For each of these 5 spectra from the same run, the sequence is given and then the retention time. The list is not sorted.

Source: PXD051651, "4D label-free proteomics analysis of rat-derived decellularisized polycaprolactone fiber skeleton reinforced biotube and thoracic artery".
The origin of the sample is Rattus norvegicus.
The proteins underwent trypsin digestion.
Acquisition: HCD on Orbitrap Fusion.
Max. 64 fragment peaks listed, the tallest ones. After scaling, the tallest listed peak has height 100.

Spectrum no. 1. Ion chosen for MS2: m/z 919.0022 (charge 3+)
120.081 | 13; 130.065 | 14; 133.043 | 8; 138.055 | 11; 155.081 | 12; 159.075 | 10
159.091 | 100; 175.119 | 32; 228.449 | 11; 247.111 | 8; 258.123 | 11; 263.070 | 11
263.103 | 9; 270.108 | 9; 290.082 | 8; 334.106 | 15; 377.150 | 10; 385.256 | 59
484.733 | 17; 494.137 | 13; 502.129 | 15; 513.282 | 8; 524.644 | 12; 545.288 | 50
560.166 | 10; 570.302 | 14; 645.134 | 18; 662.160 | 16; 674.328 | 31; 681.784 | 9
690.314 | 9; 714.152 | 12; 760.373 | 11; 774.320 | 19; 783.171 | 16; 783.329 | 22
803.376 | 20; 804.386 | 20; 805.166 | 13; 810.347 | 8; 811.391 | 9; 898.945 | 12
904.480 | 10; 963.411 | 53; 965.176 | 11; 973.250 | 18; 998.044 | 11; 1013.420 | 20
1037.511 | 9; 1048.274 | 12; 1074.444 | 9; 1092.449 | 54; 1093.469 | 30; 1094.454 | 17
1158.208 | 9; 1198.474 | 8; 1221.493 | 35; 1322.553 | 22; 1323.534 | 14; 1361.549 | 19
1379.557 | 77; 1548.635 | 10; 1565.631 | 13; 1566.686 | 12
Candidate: M(ox)DAC(cam)C(triox)C(cam)SVGAAWGTEEC(cam)EEC(cam)PLR - 90%
Annotation: C(cam) immonium at 133.043, int. GT at 159.075, W immonium at 159.091, y1 at 175.119, int. AW at 258.123, b2 at 263.070, b3-CH4SO at 270.108, int. EC(cam) at 290.082, b3 at 334.106, y3 at 385.256, b4 at 494.137, y4 at 545.288, b5 at 645.134, y5 at 674.328, y12-H2O^2 at 774.320, y12^2 at 783.329, y6 at 803.376, y6 iso1 at 804.386, b6 at 805.166, y7 at 963.411, b8-H2O at 973.250, b9 at 1048.274, y8-H2O at 1074.444, y8 at 1092.449, y9 at 1221.493, y10 at 1322.553, y11-H2O at 1361.549, y11 at 1379.557, y12-NH3 at 1548.635, y12 at 1565.631
Retention time: 59.7 min

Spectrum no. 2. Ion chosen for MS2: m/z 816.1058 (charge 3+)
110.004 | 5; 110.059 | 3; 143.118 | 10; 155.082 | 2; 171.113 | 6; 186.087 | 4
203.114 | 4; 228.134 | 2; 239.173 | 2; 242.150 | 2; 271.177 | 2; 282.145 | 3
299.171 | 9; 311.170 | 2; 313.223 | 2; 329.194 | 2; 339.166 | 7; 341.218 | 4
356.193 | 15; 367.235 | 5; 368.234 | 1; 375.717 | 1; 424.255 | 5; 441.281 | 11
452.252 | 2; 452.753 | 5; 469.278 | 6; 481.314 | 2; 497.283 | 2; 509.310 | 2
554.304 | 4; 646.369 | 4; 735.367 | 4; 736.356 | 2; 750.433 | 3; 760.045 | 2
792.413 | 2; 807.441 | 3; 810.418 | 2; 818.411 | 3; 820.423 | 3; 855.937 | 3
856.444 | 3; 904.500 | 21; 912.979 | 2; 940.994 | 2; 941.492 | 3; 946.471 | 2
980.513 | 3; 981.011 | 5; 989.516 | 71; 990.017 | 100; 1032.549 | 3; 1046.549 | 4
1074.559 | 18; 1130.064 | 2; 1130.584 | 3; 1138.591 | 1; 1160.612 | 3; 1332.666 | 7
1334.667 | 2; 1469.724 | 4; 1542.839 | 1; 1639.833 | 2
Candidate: GLQGLPGLAGLHGDQGAPGPVGPAGPR - 99%
Annotation: a2 at 143.118, int. PG at 155.082, b2 at 171.113, int. QG at 186.087, int. LQ at 242.150, a3 at 271.177, b3-NH3 at 282.145, b3 at 299.171, int. GPVG at 311.170, y3 at 329.194, b4-NH3 at 339.166, b4 at 356.193, y8^2 at 375.717, a5 at 441.281, b5-NH3 at 452.252, y10^2 at 452.753, b5 at 469.278, y5 at 497.283, int. PGLAGL at 509.310, y6 at 554.304, y16^2 at 735.367, y8 at 750.433, y9 at 807.441, precursor-NH3^3 at 810.418, b18^2 at 820.423, y19^2 at 855.937, y19^2 iso1 at 856.444, y10 at 904.500, y21^2 at 940.994, y21^2 iso1 at 941.492, y22-H2O^2 at 980.513, y22-NH3^2 at 981.011, y22^2 at 989.516, y22^2 iso1 at 990.017, y12 at 1032.549, y24^2 at 1074.559, y25^2 at 1138.591, y13 at 1160.612, y15 at 1332.666, y16 at 1469.724
Retention time: 71.1 min

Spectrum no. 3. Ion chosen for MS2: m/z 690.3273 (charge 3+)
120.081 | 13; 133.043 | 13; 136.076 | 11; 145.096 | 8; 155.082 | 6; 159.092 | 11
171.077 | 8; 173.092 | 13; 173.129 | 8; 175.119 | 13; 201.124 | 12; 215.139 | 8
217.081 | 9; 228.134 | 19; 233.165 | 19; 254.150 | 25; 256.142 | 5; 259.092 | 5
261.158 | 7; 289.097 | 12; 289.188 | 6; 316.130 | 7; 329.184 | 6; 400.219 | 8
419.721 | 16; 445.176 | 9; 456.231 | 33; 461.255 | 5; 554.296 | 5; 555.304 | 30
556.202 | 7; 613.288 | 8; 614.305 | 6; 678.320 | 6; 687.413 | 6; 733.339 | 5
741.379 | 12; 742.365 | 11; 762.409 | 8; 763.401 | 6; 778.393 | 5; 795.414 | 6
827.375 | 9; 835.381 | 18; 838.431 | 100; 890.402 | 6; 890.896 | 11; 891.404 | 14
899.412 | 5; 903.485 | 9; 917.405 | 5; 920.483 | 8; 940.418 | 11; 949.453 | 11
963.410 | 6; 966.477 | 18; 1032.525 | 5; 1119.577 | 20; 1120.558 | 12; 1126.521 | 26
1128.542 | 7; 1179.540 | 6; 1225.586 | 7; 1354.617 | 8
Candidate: ATVQWEEVC(cam)QPWVSGHR - 99%
Annotation: C(cam) immonium at 133.043, a2 at 145.096, b2-H2O at 155.082, W immonium at 159.092, b2 at 173.092, int. TV-CO at 173.129, y1 at 175.119, int. TV at 201.124, int. VQ at 228.134, b3-H2O at 254.150, int. EE at 259.092, int. C(cam)Q at 289.097, int. WE at 316.130, int. TVQ at 329.184, b4 at 400.219, y7^2 at 419.721, y4 at 456.231, y5 at 555.304, y12-H2O^2 at 733.339, y6 at 741.379, y13^2 at 835.381, y7 at 838.431, y14-H2O^2 at 890.402, y14-NH3^2 at 890.896, y14-NH3^2 iso1 at 891.404, y14^2 at 899.412, y15-NH3^2 at 940.418, y8-NH3 at 949.453, y8 at 966.477, y9 at 1126.521, y10 at 1225.586, y11 at 1354.617
Retention time: 59.3 min

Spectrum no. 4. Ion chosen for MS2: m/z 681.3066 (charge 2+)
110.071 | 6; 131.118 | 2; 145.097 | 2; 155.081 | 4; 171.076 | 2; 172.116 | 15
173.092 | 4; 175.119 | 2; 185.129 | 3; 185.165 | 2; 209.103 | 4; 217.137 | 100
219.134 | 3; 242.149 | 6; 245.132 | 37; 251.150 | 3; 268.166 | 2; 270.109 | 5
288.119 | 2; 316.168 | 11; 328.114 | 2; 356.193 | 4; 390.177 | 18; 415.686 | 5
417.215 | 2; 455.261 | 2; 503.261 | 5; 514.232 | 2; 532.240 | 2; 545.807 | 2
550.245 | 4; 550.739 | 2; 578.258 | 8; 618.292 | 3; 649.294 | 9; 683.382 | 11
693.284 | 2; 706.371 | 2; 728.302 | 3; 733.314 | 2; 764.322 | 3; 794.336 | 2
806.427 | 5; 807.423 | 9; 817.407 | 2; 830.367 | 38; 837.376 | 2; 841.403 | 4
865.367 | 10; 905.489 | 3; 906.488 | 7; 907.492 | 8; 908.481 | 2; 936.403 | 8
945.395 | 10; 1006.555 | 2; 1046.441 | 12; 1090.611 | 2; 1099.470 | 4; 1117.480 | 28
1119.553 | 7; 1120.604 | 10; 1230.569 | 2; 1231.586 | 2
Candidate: MIATDPDDIHAY - 99%
Annotation: H immonium at 110.071, int. AT-CO at 145.097, int. AT-H2O at 155.081, int. AT at 173.092, int. IA at 185.129, int. HA at 209.103, a2 at 217.137, b2 at 245.132, int. IH at 251.150, int. ATD-H2O at 270.109, int. ATD at 288.119, b3 at 316.168, int. DPD at 328.114, y3 at 390.177, y7^2 at 415.686, b4 at 417.215, y4 at 503.261, b5-H2O at 514.232, b5 at 532.240, int. PDDIH at 578.258, y5 at 618.292, int. PDDIHA at 649.294, y6 at 733.314, y7 at 830.367, y8 at 945.395, y9 at 1046.441, y10-H2O at 1099.470, y10 at 1117.480, y11 at 1230.569
Retention time: 46.0 min

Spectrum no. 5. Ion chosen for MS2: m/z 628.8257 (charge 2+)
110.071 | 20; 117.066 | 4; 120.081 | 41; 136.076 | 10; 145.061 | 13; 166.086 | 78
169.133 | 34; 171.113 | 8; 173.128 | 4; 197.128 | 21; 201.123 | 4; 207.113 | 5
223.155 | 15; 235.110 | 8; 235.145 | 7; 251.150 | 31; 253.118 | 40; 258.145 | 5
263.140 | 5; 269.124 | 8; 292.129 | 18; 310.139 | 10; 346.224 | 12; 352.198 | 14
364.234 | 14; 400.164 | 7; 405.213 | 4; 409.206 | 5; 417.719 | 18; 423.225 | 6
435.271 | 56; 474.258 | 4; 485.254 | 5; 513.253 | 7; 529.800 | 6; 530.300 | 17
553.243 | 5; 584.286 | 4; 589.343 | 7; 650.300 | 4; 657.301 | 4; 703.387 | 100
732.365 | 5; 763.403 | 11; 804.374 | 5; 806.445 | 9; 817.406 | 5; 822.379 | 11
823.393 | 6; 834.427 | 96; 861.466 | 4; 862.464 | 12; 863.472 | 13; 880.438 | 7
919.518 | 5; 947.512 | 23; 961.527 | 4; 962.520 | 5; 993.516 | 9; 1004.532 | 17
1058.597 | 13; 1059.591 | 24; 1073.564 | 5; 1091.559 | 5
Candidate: HLLAPGNMLGSF - 99%
Annotation: H immonium at 110.071, int. GS-CO at 117.066, F immonium at 120.081, int. GS at 145.061, y1 at 166.086, int. LG at 171.113, a2 at 223.155, y2-H2O at 235.110, b2 at 251.150, y2 at 253.118, int. LGS at 258.145, int. PGN at 269.124, y3-H2O at 292.129, y3 at 310.139, b3-H2O at 346.224, b7^2 at 352.198, b3 at 364.234, int. PGNM at 400.164, y4-H2O at 405.213, b8-NH3^2 at 409.206, b8^2 at 417.719, y4 at 423.225, b4 at 435.271, b9^2 at 474.258, b6 at 589.343, y6-H2O at 650.300, b7 at 703.387, y8-H2O at 804.374, b8-NH3 at 817.406, y8 at 822.379, b8 at 834.427, a9 at 919.518, b9 at 947.512, b10 at 1004.532, b11-H2O at 1073.564, b11 at 1091.559
Retention time: 78.9 min